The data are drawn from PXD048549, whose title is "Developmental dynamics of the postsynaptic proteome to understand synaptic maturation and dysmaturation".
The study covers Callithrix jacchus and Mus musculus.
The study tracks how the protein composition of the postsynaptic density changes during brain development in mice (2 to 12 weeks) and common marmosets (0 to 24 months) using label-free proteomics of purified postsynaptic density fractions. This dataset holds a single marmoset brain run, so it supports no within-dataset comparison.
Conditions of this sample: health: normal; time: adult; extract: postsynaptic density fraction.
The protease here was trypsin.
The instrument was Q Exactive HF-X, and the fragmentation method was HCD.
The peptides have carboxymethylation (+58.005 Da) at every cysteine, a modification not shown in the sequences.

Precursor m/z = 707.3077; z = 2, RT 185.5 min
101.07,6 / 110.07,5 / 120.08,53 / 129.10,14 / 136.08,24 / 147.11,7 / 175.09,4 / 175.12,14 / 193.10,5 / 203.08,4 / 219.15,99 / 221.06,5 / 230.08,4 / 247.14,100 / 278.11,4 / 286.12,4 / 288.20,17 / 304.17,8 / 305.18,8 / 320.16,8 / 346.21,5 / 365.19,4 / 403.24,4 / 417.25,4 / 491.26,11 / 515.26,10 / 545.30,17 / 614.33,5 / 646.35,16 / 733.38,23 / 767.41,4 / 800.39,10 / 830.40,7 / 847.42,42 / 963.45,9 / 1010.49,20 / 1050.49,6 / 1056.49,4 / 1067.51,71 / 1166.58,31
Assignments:
m/z 101.07: immonium Q
m/z 129.10: y1-H2O
m/z 136.08: immonium Y
m/z 147.11: y1
m/z 230.08: b2
m/z 305.18: y3
m/z 491.26: y4
m/z 767.41: y6
m/z 1056.49: y8
Assignment: DNQCQYIWGTK - 0.90
Monoisotopic mass: 1412.6031 Da | Cleavages seen: 6 of 10 | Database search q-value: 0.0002 | Observed mass: 1412.601 Da | Stretches of unproven order: D1-N2, C4-Q5, Y6-I7, G9-T10